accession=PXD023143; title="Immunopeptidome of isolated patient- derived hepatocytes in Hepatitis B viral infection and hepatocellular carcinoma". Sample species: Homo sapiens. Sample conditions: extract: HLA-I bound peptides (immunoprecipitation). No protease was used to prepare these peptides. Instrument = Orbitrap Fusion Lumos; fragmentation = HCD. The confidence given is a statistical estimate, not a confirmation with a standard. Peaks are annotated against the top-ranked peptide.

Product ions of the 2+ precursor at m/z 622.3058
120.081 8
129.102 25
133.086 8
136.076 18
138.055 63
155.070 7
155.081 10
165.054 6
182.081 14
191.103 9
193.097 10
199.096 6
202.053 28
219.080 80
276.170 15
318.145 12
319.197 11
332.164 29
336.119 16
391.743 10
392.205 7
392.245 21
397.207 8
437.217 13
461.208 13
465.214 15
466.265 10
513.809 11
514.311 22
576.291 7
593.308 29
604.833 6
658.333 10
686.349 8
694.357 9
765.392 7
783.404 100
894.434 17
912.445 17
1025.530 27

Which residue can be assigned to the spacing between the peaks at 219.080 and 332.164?
The difference is 113.084, which corresponds to leucine or isoleucine (L/I), residue mass 113.084.

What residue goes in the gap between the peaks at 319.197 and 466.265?
Taking the difference yields 147.068, in agreement with phenylalanine (F), residue mass 147.068.

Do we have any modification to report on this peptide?
Yes, oxidation on M2.

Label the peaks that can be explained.
mz,ion
120.081,F immonium
136.076,Y immonium
155.081,b2-CH4SO
191.103,y2
219.080,b2
276.170,internal FK
318.145,internal PGY
319.197,y3
332.164,b3
392.205,y7 2+
397.207,b4-CH4SO
461.208,b4
465.214,internal PGYF
466.265,y4
593.308,internal PGYFK
686.349,y6
694.357,internal PGYFKT
765.392,y7-H2O
783.404,y7
894.434,y8-H2O
912.445,y8
1025.530,y9

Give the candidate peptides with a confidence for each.
AM(+15.99)IEPGYFKTA (confidence 0.99)